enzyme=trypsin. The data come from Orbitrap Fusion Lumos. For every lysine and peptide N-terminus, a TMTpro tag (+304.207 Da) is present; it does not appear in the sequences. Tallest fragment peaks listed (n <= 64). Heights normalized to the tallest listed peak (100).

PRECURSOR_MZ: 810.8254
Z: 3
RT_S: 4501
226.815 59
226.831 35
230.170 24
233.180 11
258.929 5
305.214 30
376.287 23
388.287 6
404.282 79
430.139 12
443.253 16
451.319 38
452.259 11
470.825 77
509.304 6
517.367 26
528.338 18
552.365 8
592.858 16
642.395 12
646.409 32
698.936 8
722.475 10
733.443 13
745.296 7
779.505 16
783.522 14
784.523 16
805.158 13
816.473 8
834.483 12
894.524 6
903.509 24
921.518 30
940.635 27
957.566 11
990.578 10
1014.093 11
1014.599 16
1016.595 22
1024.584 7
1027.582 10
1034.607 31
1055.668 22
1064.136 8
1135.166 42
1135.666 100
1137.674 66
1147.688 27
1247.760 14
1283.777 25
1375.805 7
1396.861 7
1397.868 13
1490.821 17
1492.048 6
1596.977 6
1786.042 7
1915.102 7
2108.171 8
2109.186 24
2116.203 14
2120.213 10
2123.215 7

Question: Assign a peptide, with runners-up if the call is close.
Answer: VLESTSLIVEDGKK
Certainty: 0.99

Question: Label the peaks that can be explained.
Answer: 305.214 -> intact tag, 376.287 -> a1, 404.282 -> b1, 451.319 -> y1, 470.825 -> y3^2, 517.367 -> b2, 528.338 -> y4^2, 592.858 -> y5^2, 642.395 -> y6^2, 646.409 -> b3, 698.936 -> y7^2, 733.443 -> b4, 805.158 -> p-17^3, 816.473 -> b5-18, 834.483 -> b5, 903.509 -> b6-18, 921.518 -> b6, 940.635 -> y3, 990.578 -> b13^2, 1014.093 -> y13^2, 1014.599 -> y13^2 isotope, 1016.595 -> b7-18, 1034.607 -> b7, 1055.668 -> y4, 1147.688 -> b8, 1283.777 -> y6, 1375.805 -> b10, 1396.861 -> y7, 1490.821 -> b11, 1596.977 -> y9

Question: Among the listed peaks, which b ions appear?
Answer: b1, b2, b3, b4, b5, b6, b7, b8, b10, b11 and b13.

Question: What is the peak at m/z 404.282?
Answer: The ion b1 gives the peak at m/z 404.282; it corresponds to the first residue (V), charge 1+.

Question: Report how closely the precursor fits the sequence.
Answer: Expected m/z 810.8260; deviation -0.8 ppm.

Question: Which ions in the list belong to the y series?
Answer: y1, y3, y4, y5, y6, y7, y9 and y13.